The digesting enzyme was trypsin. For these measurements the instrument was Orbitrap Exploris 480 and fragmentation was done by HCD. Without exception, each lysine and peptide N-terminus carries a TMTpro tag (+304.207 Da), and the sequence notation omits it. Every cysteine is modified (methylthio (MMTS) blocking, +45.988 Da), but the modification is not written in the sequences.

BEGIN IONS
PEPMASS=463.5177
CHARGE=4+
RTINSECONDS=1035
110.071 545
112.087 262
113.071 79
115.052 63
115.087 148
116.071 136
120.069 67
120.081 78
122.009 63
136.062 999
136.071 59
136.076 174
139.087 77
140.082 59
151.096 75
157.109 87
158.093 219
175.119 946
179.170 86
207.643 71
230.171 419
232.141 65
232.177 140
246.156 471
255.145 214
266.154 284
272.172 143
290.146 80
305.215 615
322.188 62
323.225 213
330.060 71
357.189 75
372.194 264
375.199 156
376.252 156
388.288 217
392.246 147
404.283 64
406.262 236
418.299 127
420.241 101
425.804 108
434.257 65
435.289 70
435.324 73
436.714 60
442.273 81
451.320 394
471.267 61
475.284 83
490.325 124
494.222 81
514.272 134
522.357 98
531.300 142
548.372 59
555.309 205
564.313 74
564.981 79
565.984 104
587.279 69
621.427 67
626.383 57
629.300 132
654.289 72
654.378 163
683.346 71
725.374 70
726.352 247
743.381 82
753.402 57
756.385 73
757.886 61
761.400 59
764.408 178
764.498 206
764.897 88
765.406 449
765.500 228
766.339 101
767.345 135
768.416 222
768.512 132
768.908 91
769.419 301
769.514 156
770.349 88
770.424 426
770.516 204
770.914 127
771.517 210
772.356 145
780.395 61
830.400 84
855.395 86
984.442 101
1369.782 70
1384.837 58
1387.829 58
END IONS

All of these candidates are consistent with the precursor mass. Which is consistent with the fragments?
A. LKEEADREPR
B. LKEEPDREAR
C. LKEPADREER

Option B: LKEEPDREAR. Matched b and y ion counts: 8 for A, 11 for B and 5 for C.

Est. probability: 99%
Annotated peaks: 112.087: imm R-NH3, 157.109: y(1)-H2O, 158.093: y(1)-NH3, 175.119: y(1), 246.156: y(2), 266.154: y(4)++, 305.215: intact tag, 357.189: y(3)-H2O, 372.194: y(6)++, 375.199: y(3), 418.299: b(1), 425.804: b(2)++, 436.714: y(7)++, 490.325: b(3)++, 514.272: y(4)-NH3, 531.300: y(4), 629.300: y(5)-NH3, 725.374: y(6)-H2O, 726.352: y(6)-NH3, 743.381: y(6), 855.395: y(7)-NH3, 984.442: y(8)-NH3